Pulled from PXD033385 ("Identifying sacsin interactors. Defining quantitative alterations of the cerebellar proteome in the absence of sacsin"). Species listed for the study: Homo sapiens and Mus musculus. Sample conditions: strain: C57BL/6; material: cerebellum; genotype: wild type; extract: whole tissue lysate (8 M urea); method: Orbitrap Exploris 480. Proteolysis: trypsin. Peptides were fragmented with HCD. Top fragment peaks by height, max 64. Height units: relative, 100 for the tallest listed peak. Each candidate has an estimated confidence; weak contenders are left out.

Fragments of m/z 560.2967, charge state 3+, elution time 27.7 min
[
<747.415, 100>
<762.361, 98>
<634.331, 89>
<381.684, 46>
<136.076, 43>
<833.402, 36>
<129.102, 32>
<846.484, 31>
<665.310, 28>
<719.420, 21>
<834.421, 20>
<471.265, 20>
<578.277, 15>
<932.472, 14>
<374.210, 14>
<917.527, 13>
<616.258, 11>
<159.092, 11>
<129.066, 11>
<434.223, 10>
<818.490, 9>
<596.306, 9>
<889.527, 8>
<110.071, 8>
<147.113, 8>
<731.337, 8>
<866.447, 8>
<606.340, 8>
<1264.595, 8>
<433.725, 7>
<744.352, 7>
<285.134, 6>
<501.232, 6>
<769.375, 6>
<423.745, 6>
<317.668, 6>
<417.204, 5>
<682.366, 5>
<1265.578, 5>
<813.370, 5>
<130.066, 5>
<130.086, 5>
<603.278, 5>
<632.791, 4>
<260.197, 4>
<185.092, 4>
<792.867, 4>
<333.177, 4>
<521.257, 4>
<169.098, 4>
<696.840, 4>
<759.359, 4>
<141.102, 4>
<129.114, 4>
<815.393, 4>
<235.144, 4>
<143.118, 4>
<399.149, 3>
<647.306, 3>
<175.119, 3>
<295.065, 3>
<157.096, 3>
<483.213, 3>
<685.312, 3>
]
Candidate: RSGVAYIVAPSGSTADK
How sure: very high
Calculated monoisotopic mass: 1677.8686 Da
Precursor error: -0.2 ppm
Explained intensity: 81%
Bond coverage: 11 of 16
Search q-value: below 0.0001
Organism: Mus musculus
Observed mass: 1677.868 Da
Assignments: 147.113: y1+ | 333.177: y3+ | 434.223: y4+ | 521.257: y5+ | 578.277: y6+ | 665.310: y7+ | 762.361: y8+ | 381.684: y8++ | 833.402: y9+ | 417.204: y9++ | 932.472: y10+ | 471.265: b5+ | 634.331: b6+ | 317.668: b6++ | 747.415: b7+ | 374.210: b7++ | 846.484: b8+ | 423.745: b8++ | 917.527: b9+ | 129.102: y1-H2O+ | 130.086: y1-NH3+ | 647.306: y7-H2O+ | 744.352: y8-H2O+ | 815.393: y9-H2O+ | 596.306: y12-NH3++ | 129.114: a1+ | 606.340: a6+ | 719.420: a7+ | 818.490: a8+ | 889.527: a9+ | 141.102: internal AP-CO | 157.096: internal GV | 169.098: internal AP | 185.092: internal PS | 501.232: internal PSGSTA | 136.076: Imm-Y